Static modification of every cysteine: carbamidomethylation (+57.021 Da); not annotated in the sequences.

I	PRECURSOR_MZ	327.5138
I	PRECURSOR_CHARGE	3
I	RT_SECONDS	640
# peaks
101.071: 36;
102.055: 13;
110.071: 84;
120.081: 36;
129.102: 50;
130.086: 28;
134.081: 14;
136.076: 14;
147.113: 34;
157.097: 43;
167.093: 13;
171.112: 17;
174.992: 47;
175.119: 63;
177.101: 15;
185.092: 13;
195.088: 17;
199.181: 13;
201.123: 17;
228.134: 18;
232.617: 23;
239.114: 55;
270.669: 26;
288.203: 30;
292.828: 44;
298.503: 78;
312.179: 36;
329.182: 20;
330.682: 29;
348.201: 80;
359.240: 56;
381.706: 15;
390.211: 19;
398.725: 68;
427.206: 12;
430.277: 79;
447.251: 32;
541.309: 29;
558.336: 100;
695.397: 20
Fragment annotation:
m/z 101.071: immonium Q
m/z 110.071: immonium H
m/z 157.097: a(2)+
m/z 175.119: y(1)+
m/z 185.092: b(2)+
m/z 239.114: internal TH
m/z 288.203: y(2)+
m/z 298.503: y(8)+++
m/z 348.201: y(6)++
m/z 359.240: y(3)+
m/z 390.211: y(7)-NH3++
m/z 398.725: y(7)++
m/z 430.277: y(4)+
m/z 447.251: y(8)++
m/z 541.309: y(5)-NH3+
m/z 558.336: y(5)+
m/z 695.397: y(6)+
Top candidate: SPTHQAALR (99%)
Mods: none; Calculated mass: 979.5199 Da; Share of listed intensity explained: 62%; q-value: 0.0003; Precursor neutral mass: 979.520 Da; Order not shown by the fragments: none

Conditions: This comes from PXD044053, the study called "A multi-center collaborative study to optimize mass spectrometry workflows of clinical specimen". The sample material stems from Homo sapiens. Cleavage enzyme: trypsin. Fragmented using HCD.